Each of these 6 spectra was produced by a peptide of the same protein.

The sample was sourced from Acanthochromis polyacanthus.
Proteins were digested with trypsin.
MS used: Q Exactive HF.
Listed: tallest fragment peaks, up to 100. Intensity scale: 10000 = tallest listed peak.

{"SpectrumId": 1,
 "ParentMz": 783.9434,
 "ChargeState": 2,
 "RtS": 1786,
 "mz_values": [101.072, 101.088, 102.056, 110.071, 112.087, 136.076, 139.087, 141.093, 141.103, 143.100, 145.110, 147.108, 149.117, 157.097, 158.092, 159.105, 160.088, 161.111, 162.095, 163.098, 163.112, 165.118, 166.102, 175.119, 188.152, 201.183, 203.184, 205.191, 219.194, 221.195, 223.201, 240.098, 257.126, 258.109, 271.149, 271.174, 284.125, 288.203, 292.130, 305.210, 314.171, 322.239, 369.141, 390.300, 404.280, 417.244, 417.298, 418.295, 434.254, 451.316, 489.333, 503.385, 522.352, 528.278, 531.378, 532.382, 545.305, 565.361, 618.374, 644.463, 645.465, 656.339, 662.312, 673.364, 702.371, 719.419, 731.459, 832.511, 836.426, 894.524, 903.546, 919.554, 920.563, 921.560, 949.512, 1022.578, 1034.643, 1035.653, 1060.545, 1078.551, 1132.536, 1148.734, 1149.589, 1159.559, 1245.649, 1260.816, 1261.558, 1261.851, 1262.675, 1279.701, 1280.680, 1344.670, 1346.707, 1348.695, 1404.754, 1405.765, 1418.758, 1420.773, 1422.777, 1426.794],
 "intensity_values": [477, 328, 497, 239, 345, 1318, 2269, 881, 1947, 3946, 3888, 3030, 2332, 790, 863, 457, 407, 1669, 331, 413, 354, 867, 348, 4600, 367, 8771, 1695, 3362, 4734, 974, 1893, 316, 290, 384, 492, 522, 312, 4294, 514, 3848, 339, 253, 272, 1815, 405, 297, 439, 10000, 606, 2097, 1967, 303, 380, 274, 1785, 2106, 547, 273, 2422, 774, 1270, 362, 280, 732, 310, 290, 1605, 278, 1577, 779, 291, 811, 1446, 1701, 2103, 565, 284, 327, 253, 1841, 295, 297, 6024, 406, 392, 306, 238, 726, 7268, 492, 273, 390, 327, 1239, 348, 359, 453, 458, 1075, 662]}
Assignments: 101.07 immonium Q | 102.06 immonium E | 112.09 immonium R-NH3 | 136.08 immonium Y | 158.09 y1-NH3 | 175.12 y1 | 271.17 y2-NH3 | 288.20 y2 | 305.21 cleaved tag | 314.17 int(AEL) | 390.30 a1 | 417.24 y3 | 418.30 b1 | 489.33 b2 | 528.28 y4-NH3 | 545.31 y4 | 618.37 b3 | 656.34 y5-NH3 | 673.36 y5 | 731.46 b4 | 836.43 y6 | 894.52 b5 | 949.51 y7 | 1022.58 b6 | 1060.55 y8-H2O | 1078.55 y8 | 1149.59 y9
Call: [iTRAQ8plex]-LAELYQQEIR [0.99]

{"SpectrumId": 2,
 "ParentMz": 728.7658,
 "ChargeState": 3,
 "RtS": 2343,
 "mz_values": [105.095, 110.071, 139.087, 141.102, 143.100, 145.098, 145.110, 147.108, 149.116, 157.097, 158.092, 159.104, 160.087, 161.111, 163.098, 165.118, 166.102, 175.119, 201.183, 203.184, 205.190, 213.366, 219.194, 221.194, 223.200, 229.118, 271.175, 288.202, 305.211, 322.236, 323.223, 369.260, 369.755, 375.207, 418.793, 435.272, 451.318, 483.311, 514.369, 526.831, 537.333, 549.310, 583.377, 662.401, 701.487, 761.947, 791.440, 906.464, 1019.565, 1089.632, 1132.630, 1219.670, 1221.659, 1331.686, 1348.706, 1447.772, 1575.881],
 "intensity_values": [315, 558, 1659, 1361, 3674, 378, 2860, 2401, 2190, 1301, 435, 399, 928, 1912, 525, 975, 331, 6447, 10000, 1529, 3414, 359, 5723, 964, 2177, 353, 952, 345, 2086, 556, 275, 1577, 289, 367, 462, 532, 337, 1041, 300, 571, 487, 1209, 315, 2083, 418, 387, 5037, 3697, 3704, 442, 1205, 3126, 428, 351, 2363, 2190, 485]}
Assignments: 158.09 y1-NH3 | 175.12 y1 | 229.12 int(VE) | 271.18 y2-NH3 | 288.20 y2 | 305.21 cleaved tag | 369.26 b1(2+) | 418.79 b2(2+) | 435.27 y3 | 483.31 b3(2+) | 526.83 b4(2+) | 549.31 y4 | 583.38 b5(2+) | 662.40 y5 | 761.95 b8(2+) | 791.44 y6 | 906.46 y7 | 1019.57 y8 | 1132.63 y9 | 1219.67 y10 | 1331.69 y11-NH3 | 1348.71 y11 | 1447.77 y12
Call: [iTRAQ8plex]-K[iTRAQ8plex]VESLLDEINFLR [0.99]

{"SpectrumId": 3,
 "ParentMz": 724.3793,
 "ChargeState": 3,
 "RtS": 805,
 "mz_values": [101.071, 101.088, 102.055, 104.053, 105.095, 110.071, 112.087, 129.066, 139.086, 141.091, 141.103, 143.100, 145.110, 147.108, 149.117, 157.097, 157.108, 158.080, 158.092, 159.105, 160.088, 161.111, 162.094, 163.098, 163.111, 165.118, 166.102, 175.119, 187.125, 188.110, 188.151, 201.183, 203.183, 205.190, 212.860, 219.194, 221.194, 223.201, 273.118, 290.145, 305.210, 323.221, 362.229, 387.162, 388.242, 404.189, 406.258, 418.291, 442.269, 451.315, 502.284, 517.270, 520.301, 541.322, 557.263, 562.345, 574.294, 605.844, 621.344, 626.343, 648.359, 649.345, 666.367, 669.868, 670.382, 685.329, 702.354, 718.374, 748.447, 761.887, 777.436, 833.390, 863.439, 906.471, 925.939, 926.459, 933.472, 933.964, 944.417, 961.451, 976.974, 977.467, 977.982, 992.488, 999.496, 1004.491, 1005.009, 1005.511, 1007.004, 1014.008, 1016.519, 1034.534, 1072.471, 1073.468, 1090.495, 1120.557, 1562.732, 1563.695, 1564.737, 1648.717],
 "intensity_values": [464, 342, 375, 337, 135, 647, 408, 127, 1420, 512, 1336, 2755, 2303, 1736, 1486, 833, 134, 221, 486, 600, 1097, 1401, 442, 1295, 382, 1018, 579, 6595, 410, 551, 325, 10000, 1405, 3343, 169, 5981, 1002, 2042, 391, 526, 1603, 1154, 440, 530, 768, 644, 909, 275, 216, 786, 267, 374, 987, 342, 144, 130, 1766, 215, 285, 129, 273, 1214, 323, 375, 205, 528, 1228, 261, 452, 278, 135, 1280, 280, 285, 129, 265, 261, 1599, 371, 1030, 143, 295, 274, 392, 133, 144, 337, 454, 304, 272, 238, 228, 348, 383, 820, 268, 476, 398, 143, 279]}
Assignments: 101.07 immonium Q | 102.06 immonium E | 104.05 immonium M | 112.09 immonium R-NH3 | 157.11 y1-H2O | 158.09 y1-NH3 | 175.12 y1 | 273.12 y2-NH3 | 290.15 y2 | 305.21 cleaved tag | 387.16 y3-NH3 | 404.19 y3 | 406.26 b1 | 502.28 b2-H2O | 517.27 y4 | 520.30 b2 | 541.32 b4(2+) | 557.26 y5-NH3 | 574.29 y5 | 605.84 b5(2+) | 621.34 a3 | 649.35 b3 | 669.87 b6(2+) | 685.33 y6-NH3 | 702.35 y6 | 718.37 precursor-H2O(3+) | 761.89 y10(2+) | 833.39 y7 | 944.42 y8-NH3 | 961.45 y8 | 1072.47 y9-H2O | 1073.47 y9-NH3 | 1090.50 y9
Call: [iTRAQ8plex]-TNEK[iTRAQ8plex]EQMQGLNDR [0.99]

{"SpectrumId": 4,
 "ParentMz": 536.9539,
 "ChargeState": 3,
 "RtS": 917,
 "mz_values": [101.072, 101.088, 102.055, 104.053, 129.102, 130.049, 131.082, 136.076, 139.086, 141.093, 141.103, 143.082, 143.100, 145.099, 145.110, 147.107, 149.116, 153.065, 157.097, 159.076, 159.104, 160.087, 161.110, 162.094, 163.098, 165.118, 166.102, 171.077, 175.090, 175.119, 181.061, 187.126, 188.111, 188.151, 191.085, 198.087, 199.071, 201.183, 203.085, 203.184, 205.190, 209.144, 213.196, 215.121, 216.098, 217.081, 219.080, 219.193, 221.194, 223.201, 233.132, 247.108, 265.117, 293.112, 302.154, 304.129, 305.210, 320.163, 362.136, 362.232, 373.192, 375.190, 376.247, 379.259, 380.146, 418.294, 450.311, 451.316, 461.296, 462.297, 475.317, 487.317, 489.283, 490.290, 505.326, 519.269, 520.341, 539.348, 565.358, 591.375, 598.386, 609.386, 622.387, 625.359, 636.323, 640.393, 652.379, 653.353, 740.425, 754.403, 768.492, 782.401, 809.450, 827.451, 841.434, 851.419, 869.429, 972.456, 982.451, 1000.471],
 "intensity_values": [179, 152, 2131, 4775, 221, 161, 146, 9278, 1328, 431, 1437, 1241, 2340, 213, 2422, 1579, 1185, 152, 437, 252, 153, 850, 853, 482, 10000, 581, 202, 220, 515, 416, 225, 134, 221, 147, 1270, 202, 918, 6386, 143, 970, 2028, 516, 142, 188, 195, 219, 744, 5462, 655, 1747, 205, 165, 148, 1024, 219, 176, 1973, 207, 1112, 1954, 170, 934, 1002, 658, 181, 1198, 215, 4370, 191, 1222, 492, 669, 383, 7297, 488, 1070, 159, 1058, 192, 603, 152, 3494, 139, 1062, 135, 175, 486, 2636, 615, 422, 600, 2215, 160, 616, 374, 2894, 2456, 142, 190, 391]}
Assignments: 101.07 immonium Q | 102.06 immonium E | 104.05 immonium M | 131.08 int(AS-CO) | 136.08 immonium Y | 159.08 int(AS) | 175.09 int(MA-CO) | 191.09 int(SM-CO) | 199.07 int(ES-H2O) | 203.09 int(MA) | 217.08 int(ES) | 219.08 int(SM) | 265.12 int(YE-CO) | 293.11 int(YE) | 305.21 cleaved tag | 362.14 int(YES-H2O) | 362.23 b1 | 380.15 int(YES) | 451.32 y1 | 462.30 a2 | 490.29 b2 | 520.34 y2-H2O | 591.38 y3-H2O | 609.39 y3 | 625.36 a3 | 636.32 b3-NH3 | 653.35 b3 | 740.43 y4 | 754.40 a4 | 782.40 b4 | 809.45 y5-H2O | 827.45 y5 | 841.43 a5 | 851.42 b5-H2O | 869.43 b5 | 982.45 b6-H2O | 1000.47 b6
Call: [iTRAQ8plex]-GQYESMASK[iTRAQ8plex] [0.99]

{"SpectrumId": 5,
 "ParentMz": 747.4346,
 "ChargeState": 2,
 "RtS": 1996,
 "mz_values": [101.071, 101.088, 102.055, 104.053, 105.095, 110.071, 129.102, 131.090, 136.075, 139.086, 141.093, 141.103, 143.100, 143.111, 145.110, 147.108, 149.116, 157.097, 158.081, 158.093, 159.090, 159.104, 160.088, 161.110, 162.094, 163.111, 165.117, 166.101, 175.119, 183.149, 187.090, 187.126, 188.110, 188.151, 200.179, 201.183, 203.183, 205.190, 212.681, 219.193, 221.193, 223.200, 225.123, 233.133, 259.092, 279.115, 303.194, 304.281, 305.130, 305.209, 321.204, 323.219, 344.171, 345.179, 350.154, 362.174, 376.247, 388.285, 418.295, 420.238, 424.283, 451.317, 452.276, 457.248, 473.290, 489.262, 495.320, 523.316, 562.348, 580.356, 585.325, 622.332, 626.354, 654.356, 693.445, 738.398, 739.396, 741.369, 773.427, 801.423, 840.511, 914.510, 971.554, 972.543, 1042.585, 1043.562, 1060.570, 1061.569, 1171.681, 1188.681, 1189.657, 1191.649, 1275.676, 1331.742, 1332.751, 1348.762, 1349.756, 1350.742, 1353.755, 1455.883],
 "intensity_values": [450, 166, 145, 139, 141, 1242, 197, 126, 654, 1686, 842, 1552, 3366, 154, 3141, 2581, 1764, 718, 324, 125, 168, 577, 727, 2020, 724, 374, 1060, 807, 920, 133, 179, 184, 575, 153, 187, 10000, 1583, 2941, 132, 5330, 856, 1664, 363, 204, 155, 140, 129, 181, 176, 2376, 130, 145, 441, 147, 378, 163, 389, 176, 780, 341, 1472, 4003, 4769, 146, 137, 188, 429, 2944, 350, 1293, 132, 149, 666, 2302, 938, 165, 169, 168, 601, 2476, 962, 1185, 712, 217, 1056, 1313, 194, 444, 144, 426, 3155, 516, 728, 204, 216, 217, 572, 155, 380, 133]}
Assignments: 102.06 immonium E | 104.05 immonium M | 305.21 cleaved tag | 350.15 int(AMF) | 424.28 a1 | 451.32 y1 | 452.28 b1 | 495.32 a2 | 523.32 b2 | 562.35 y2-H2O | 580.36 y2 | 626.35 a3 | 654.36 b3 | 693.45 y3 | 773.43 a4 | 801.42 b4 | 840.51 y4 | 914.51 b5 | 971.55 y5 | 1042.59 y6 | 1043.56 b6
Call: [iTRAQ8plex]-FAMFIEK[iTRAQ8plex] [0.99]

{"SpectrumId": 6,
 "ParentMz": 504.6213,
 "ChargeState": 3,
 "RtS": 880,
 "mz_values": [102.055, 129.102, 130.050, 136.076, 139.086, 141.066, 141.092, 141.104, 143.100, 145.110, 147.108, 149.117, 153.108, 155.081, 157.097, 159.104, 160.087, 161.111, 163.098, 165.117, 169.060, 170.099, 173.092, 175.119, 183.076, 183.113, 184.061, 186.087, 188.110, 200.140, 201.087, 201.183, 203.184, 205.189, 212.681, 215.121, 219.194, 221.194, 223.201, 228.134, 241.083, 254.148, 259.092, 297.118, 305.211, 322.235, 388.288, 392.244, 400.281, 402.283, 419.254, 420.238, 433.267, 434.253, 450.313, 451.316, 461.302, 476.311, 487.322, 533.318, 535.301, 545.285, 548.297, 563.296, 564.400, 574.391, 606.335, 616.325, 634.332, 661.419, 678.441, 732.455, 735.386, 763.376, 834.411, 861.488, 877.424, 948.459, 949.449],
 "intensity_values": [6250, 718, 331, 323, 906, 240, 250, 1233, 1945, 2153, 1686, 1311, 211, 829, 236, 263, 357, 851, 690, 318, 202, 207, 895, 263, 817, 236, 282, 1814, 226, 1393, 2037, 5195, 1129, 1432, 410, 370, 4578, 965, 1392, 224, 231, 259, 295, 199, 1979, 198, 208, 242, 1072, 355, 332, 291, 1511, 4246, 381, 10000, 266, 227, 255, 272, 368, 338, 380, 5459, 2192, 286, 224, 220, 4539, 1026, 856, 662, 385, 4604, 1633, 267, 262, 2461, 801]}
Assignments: 102.06 immonium E | 173.09 int(EA-CO) | 183.08 int(EA-H2O) | 186.09 int(AN) | 200.14 int(NL-CO) | 201.09 int(EA) | 228.13 int(NL) | 305.21 cleaved tag | 434.25 b1 | 451.32 y1 | 535.30 a2 | 545.29 b2-H2O | 563.30 b2 | 564.40 y2 | 606.34 a3 | 616.33 b3-H2O | 634.33 b3 | 661.42 y3-NH3 | 678.44 y3 | 732.46 y4-NH3 | 763.38 b4 | 834.41 b5 | 861.49 y5-NH3 | 948.46 b6
Call: [iTRAQ8plex]-EEAEANLK[iTRAQ8plex] [0.99]

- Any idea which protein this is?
  Internexin neuronal intermediate filament protein, alpha b (A0A3Q1F529).

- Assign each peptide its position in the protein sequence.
  TNEKEQMQGLNDR (89-101), FAMFIEK (102-108), LAELYQQEIR (136-145), EEAEANLK (187-194), KVESLLDEINFLR (213-225), GQYESMASK (264-272).

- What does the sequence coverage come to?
  Together they cover 60 out of 482 residues (12%).